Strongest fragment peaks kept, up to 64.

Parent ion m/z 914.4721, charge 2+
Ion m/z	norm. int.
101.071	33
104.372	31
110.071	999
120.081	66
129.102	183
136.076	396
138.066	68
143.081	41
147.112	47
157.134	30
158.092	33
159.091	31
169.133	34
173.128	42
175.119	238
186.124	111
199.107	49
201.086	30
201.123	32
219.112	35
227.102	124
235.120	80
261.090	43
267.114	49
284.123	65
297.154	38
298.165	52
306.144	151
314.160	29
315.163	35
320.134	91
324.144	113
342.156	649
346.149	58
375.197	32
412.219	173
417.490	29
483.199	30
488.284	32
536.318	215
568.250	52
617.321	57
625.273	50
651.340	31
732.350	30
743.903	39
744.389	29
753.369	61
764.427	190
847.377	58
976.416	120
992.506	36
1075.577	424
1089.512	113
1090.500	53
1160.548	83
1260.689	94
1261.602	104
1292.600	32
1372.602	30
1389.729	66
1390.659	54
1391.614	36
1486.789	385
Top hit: FGHPEGKPVDLDTLFR [99%]
Modifications: none
Monoisotopic mass: 1826.9315 Da
Matched intensity: 64%
Bond coverage: 9 of 15
Protein's organism: Bordetella bronchiseptica
Neutral mass: 1826.930 Da
Residues whose order the peaks leave open: F1-H3, P8-D10, T13-F15
Fragment ions:
y1	175.119
y4	536.318
y5	651.340
y6	764.427
y9	1075.577
y11	1260.689
y12	1389.729
y13	1486.789
y13^2	743.903
b3	342.156
b5	568.250
b6	625.273
b7	753.369
y1-17	158.092
b3-18	324.144
a3	314.160
internal GK	186.124
internal PE-28	199.107
internal PE	227.102
internal HP	235.120
internal PEG	284.123
internal EGK-18	297.154
internal EGK	315.163
internal PEGK	412.219
immonium H	110.071
immonium F	120.081
Probably mixed in: AAYMETAIEDDEIAER (2+), giving b2 143.081, b3 306.144, y3 375.197, y4 488.284, y5 617.321, y6 732.350, y7 847.377, y8 976.416, y10 1160.548

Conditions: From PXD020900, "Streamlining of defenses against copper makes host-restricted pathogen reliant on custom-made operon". Species: Bordetella bronchiseptica. French press lysis; ultracentrifugation into soluble and insoluble fractions; short SDS-PAGE stacking, one gel slice per sample, in-gel trypsin digestion; nanoLC C18 500 mm, 170 min gradient; Q Exactive HCD top-15 DDA. Conditions of this sample: material: cells; medium: Stainer-Scholte medium. Enzymatic digestion was performed using trypsin. Spectra from Q Exactive.